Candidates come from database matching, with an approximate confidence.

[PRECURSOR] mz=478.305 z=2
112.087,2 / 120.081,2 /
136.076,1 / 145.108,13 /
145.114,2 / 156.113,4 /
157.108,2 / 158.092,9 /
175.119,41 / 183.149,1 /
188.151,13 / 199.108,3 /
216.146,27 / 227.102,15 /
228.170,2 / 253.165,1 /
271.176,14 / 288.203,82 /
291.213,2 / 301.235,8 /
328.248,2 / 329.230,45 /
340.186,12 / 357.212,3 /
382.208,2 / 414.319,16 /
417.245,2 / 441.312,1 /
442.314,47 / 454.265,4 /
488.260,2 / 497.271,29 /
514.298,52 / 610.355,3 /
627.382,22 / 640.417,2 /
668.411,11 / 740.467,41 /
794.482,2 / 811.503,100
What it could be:
- [+144.1021]-ALLPELR [likely]
- [+144.1021]-AIIPELR [unlikely]
Measured neutral mass: 954.595 Da
Peaks accounted for (top candidate): 112.09: R-NH3 immonium | 145.11: intact tag | 157.11: y1-H2O | 158.09: y1-NH3 | 175.12: y1 | 188.15: a1 | 199.11: int PE-CO | 216.15: b1 | 227.10: int PE | 271.18: y2-NH3 | 288.20: y2 | 301.24: a2 | 329.23: b2 | 340.19: int LPE | 414.32: a3 | 417.25: y3 | 442.31: b3 | 497.27: y4-NH3 | 514.30: y4 | 610.36: y5-NH3 | 627.38: y5 | 640.42: a5 | 668.41: b5 | 740.47: y6

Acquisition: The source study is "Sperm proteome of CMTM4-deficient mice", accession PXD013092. Organism(s): Mus musculus. Sample conditions: material: sperm; itraq mix: Cmtm4 knockout and wild type. The protease here was trypsin. The instrument was Q Exactive.